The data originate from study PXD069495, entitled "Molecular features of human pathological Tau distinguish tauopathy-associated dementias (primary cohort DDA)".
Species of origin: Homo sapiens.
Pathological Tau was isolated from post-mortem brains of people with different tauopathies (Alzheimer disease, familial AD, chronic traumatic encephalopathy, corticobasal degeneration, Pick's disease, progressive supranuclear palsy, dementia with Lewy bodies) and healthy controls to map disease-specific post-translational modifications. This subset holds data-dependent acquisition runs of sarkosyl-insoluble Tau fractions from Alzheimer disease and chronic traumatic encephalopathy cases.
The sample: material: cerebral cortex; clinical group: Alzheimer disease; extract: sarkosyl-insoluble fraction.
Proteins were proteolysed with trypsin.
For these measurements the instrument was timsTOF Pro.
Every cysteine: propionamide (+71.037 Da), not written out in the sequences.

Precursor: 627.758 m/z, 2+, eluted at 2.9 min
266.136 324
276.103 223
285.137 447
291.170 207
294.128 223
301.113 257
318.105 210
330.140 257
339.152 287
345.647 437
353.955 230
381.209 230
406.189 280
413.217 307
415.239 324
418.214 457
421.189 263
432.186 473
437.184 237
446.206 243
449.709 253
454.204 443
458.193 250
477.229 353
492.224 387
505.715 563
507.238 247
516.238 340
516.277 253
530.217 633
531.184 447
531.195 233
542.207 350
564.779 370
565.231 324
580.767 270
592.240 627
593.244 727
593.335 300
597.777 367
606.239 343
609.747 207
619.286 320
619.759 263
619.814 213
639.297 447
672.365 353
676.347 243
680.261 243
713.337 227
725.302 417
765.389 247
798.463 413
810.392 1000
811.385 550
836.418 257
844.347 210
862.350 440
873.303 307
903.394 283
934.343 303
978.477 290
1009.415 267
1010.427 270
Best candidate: ACFHCETCK, highly likely, 90%
Theoretical neutral mass: 1253.4991 Da
Cleavages seen: 5 of 8
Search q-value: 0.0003
From protein: LIM and SH3 domain protein 1 (LASP1, Q14847)
Protein's organism: Homo sapiens
Observed mass: 1253.501 Da
Order taken from the database: C5-T7, C8-K9
Marked peaks: 530.217 = b4 | 592.240 = y8²⁺ | 862.350 = y6 | 725.302 = y5 | 934.343 = b7 | 1010.427 = y7 iso1 | 1009.415 = y7 | 844.347 = y6-H2O